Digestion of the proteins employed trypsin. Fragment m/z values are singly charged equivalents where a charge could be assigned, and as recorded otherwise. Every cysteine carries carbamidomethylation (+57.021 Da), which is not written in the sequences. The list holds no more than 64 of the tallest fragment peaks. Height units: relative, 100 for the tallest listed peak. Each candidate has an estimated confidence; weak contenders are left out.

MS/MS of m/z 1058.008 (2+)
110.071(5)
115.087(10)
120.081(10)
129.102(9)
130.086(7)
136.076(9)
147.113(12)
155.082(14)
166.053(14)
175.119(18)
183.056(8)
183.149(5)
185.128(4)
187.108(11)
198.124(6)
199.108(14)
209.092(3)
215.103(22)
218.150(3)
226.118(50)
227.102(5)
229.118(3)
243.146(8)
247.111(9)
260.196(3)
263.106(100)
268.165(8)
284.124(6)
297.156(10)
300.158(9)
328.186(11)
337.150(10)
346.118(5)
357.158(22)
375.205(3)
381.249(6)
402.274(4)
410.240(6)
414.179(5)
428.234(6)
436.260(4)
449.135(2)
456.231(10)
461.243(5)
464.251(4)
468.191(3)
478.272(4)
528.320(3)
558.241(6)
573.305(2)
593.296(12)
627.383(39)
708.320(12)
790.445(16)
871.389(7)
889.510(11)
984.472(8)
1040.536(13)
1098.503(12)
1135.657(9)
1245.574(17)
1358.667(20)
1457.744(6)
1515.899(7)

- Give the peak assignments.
  120.081 is imm F, 129.102 is y1-H2O, 130.086 is y1-NH3, 136.076 is imm Y, 147.113 is y1, 155.082 is b2-H2O, 260.196 is y2, 284.124 is b3-H2O, 357.158 is PQM internal, 375.205 is LFN internal, 449.135 is DDW[Dioxidation] internal, 456.231 is PQMV internal, 461.243 is y3-NH3, 478.272 is y3, 593.296 is y4, 708.320 is y5, 871.389 is y6, 984.472 is y7, 1098.503 is y8, 1245.574 is y9, 1358.667 is y10, 1457.744 is y11

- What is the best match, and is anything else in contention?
  - ATEPQMVLFNLYDDW[Dioxidation]LK, good

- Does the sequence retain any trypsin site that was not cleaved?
  The peptide contains none.

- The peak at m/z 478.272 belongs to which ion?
  Assignment for m/z 478.272: y3, i.e. the last 3 residues (WLK), charge 1+.

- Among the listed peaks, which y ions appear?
  y1, y2, y3, y4, y5, y6, y7, y8, y9, y10 and y11.